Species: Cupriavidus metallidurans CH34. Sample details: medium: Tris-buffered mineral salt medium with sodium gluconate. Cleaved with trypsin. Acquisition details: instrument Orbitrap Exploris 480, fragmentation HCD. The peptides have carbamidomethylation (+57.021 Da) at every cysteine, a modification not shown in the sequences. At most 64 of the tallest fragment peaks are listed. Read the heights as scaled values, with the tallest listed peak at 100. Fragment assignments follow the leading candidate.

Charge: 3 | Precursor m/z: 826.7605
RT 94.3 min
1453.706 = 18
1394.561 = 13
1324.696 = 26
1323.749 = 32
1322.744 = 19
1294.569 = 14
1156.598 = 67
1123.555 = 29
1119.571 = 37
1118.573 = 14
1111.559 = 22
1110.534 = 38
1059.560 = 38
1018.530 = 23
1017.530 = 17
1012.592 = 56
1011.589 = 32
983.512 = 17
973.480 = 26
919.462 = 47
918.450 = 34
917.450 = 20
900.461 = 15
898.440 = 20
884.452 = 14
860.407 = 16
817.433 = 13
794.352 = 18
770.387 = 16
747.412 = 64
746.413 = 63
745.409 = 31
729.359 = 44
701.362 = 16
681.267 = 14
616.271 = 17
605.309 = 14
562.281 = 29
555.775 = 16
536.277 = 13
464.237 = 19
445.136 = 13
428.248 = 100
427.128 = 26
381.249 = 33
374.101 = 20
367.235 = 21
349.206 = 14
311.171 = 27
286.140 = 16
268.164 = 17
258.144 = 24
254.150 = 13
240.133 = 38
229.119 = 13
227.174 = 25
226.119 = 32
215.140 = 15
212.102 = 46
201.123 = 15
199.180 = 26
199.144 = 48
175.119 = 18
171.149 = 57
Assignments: y1 +R 175.119; y4 +TM[Oxidation]L 536.277; y6 +FS 770.387; y7 +Q 898.440; y9 +PQ 1123.555; y9^2 562.281; b4 428.248; b9 884.452; b10 +V 983.512; y5-18 605.309; y9-64 1059.560; y17-18^2 917.450; b2-18 226.119; b18-18^2 919.462
Proposed sequence: DKLAAQGAEVLTGTPQQFSTM[Oxidation]LR (90%)
PTMs: oxidation on M21
Molecular formula: C106H176N30O36S
Calculated mass: 2477.2584 Da
Precursor mass error: +0.5 ppm
Explained intensity: 23%
Bond coverage: 8 of 22
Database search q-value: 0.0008
Species: Cupriavidus metallidurans
Precursor neutral mass: 2477.260 Da